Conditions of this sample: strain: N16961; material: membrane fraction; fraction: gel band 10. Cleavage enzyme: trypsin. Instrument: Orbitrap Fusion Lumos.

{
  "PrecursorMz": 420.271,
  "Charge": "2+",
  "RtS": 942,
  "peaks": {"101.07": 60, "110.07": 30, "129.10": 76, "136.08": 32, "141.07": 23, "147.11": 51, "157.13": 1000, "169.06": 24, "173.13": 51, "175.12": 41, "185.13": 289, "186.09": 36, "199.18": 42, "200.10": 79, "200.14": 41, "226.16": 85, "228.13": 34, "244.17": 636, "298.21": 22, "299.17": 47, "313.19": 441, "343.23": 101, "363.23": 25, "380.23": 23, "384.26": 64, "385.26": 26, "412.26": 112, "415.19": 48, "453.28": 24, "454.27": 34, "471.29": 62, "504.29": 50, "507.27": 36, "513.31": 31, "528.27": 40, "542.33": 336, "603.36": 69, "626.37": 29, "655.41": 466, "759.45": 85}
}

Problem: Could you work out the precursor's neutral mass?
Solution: It comes to 838.527 Da, via (m/z − 1.00728) × 2.

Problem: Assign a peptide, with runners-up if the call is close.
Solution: AIIAQVPK
Confidence: confident

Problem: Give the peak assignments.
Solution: 157.13 = a2, 244.17 = y2, 655.41 = y6, 313.19 = internal-IAQ, 542.33 = y5, 185.13 = b2, 412.26 = internal-IAQV, 343.23 = y3, 226.16 = y2-H2O, 200.10 = internal-AQ, 129.10 = y1-H2O, 471.29 = y4, 101.07 = immonium Q, 147.11 = y1, 299.17 = internal-AQV, 200.14 = internal-QV-CO, 454.27 = y4-NH3, 228.13 = internal-QV, 453.28 = y4-H2O, 298.21 = b3

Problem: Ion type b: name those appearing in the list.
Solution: b2 and b3.